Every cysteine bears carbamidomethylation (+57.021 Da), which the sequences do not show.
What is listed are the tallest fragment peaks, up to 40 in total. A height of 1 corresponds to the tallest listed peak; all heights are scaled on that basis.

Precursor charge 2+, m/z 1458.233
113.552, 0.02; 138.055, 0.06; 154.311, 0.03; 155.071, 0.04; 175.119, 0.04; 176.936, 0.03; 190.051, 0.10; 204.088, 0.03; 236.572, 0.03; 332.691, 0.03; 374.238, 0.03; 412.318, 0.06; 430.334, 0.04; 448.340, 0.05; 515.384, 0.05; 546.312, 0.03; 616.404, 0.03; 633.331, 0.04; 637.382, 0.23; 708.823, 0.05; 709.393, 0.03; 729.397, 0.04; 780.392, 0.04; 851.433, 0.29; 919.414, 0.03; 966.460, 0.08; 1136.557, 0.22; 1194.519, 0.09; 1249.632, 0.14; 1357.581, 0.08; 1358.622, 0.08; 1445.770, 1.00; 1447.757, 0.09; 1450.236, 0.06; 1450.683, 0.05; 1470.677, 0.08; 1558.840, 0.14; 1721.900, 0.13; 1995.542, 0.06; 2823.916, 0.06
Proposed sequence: SLAADDLQNHEYLPVLGLDAFSQAATR (prob. 0.90)
Mods: none | Chemical formula: C128H199N35O43 | Matched intensity: 62% | Bonds covered: 10 of 26 | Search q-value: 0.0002
Matched peaks:
y1: 175.12
y6: 633.33
y7: 780.39
y8: 851.43
y9: 966.46
y11: 1136.56
b11: 1194.52
y12: 1249.63
b12: 1357.58
y14: 1445.77
b13: 1470.68
y15: 1558.84
y16: 1721.90

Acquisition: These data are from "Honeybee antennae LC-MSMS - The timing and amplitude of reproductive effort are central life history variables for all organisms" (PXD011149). The sample material stems from Apis mellifera. The digesting enzyme was trypsin. Which instrument? Q Exactive.